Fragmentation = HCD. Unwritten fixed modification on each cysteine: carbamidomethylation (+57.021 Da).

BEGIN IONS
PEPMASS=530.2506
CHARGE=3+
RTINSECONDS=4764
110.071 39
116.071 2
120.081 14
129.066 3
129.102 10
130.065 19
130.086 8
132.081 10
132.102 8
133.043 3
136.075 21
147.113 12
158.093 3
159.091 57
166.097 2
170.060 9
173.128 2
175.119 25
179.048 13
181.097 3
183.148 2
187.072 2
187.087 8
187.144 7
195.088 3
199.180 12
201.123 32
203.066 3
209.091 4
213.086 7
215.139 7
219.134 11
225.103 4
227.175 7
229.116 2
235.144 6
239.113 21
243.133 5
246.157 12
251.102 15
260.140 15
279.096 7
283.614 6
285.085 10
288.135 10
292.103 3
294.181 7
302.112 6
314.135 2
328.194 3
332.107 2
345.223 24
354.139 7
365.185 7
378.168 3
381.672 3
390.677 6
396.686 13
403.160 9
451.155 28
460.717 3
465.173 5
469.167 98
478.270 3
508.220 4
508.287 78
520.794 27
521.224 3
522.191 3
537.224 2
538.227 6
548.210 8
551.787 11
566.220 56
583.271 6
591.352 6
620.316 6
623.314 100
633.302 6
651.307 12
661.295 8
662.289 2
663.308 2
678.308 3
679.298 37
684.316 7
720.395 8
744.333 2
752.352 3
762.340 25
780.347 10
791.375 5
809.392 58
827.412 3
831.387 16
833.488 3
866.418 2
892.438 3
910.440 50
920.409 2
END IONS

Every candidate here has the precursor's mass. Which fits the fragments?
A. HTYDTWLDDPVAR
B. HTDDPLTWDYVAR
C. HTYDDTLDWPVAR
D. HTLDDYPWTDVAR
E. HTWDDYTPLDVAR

B, HTDDPLTWDYVAR. How many b and y ions does each candidate match? 4 for A, 15 for B, 4 for C, 4 for D and 4 for E.

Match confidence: 0.99
Peak identities: 110.071 (imm(H)), 136.075 (imm(Y)), 158.093 (y1-NH3), 159.091 (imm(W)), 175.119 (y1), 187.144 (int(LT-CO)), 213.086 (int(DP)), 215.139 (int(LT)), 239.113 (b2), 246.157 (y2), 251.102 (int(DY-CO)), 260.140 (int(TW-CO)), 279.096 (int(DY)), 283.614 (b5 2+), 288.135 (int(TW)), 302.112 (int(WD)), 328.194 (y3-NH3), 332.107 (int(TDD)), 345.223 (y3), 354.139 (b3), 378.168 (int(DYV)), 381.672 (b7-H2O 2+), 390.677 (b7 2+), 396.686 (y6-NH3 2+), 403.160 (int(TWD)), 451.155 (b4-H2O), 465.173 (int(WDY)), 469.167 (b4), 508.287 (y4), 538.227 (a5), 548.210 (b5-H2O), 551.787 (y9-H2O 2+), 566.220 (b5), 623.314 (y5), 651.307 (a6), 661.295 (b6-H2O), 679.298 (b6), 752.352 (a7), 762.340 (b7-H2O), 780.347 (b7), 791.375 (y6-H2O), 809.392 (y6), 910.440 (y7)